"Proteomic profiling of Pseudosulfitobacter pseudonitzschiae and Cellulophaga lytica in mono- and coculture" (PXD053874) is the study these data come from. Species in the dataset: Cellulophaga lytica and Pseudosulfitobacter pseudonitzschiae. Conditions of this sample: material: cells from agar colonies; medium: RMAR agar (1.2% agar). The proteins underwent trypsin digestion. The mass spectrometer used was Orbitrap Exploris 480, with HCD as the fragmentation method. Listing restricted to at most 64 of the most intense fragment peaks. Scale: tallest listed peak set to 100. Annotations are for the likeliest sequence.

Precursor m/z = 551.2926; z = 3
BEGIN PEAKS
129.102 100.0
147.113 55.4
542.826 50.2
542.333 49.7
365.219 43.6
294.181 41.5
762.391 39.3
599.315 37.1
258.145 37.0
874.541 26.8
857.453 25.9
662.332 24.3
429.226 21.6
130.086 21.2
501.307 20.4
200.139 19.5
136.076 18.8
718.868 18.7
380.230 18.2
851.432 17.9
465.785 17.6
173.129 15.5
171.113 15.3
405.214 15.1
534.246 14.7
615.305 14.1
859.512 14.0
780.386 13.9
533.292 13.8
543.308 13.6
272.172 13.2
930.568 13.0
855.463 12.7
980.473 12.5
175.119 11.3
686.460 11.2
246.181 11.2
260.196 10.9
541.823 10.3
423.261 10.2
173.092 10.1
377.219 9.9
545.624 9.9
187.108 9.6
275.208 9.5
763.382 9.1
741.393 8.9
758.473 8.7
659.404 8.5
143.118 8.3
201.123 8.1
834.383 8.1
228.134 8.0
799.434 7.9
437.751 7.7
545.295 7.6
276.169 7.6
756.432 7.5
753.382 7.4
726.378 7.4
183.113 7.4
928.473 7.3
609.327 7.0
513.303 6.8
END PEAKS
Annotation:
ion	m/z
y1-H2O	129.10
y1-NH3	130.09
Y immonium	136.08
y1	147.11
y2	260.20
y3	423.26
p-H2O^3+	545.30
p-NH3^3+	545.62
y5	609.33
b13^2+	615.31
y13^2+	662.33
y14^2+	718.87
b15^2+	753.38
y15^2+	762.39
y7	780.39
y8-NH3	834.38
y8	851.43
b9-NH3	855.46
y9	980.47
Best candidate: KSLAGSKEAGNADYIK 99%
Calculated mass: 1650.8577 Da
Precursor mass error: -1.0 ppm
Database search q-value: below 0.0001
Source protein: Uncharacterized protein (Celly_3159, F0RE21)
Protein positions: 254-269